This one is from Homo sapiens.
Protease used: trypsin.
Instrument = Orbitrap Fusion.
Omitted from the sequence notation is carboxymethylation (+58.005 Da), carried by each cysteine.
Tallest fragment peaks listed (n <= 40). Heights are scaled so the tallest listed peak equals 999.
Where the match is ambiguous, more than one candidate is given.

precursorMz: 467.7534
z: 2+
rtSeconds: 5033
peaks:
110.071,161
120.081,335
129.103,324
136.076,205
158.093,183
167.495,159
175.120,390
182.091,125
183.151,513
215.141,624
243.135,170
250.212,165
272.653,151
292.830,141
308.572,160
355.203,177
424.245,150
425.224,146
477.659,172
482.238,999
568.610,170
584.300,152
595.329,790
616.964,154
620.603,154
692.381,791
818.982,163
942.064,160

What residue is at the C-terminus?
Arginine, i.e. R.

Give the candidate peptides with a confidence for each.
LEPLGSYR (98%)

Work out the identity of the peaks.
175.12,y1 +R
425.22,y3 +SY
482.24,y4 +G
595.33,y5 +L
692.38,y6 +P
243.14,b2 +LE
158.09,y1-NH3
215.14,a2
355.20,PLGS internal
136.08,immonium Y

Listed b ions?
b2.